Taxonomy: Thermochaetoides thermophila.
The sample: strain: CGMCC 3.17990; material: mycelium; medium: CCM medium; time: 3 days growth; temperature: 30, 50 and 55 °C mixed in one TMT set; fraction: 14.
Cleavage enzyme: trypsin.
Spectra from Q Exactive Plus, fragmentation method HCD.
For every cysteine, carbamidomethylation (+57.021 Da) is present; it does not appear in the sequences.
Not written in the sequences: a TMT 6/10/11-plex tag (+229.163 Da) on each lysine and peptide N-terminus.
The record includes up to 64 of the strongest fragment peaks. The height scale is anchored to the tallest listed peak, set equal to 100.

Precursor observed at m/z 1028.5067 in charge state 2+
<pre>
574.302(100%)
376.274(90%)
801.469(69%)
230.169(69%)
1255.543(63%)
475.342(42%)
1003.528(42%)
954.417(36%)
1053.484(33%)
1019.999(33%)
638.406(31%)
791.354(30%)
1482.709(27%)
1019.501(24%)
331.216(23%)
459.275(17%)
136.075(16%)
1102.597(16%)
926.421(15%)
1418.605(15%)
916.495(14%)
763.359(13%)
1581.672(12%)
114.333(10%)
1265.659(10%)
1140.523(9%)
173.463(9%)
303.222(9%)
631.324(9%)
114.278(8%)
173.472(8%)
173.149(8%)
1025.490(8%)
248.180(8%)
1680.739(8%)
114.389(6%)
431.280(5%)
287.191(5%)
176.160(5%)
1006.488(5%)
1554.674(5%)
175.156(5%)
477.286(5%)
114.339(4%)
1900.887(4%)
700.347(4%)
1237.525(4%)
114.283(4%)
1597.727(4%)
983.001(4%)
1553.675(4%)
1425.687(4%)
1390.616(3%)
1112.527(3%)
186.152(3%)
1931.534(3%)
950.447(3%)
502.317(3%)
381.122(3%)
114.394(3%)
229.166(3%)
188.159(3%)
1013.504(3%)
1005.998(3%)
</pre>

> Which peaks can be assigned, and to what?
immonium Y: 136.075
intact tag: 230.169
a1: 303.222
b1: 331.216
y1: 376.274
internal GCY: 381.122
a2: 431.280
b2: 459.275
y2: 475.342
b3: 574.302
b4: 631.324
y3: 638.406
a5: 763.359
b5: 791.354
y4: 801.469
y5: 916.495
a6: 926.421
b6: 954.417
y6: 1003.528
prec-H2O++: 1019.501
prec-NH3++: 1019.999
a7: 1025.490
b7: 1053.484
y7: 1102.597
a8: 1112.527
b8: 1140.523
b9-H2O: 1237.525
b9: 1255.543
y8: 1265.659
a10: 1390.616
b10: 1418.605
y9: 1425.687
y10: 1482.709
a11: 1553.675
a11 13C: 1554.674
b11: 1581.672
y11: 1597.727
b12: 1680.739

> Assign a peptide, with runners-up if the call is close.
TQDGCYVSDYYVK
Chance of being right: 99%

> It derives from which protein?
SH3b domain-containing protein (CTHT_0064900, G0SG36, Chaetomium thermophilum), residues 69 to 81.

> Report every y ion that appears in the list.
y1, y2, y3, y4, y5, y6, y7, y8, y9, y10 and y11.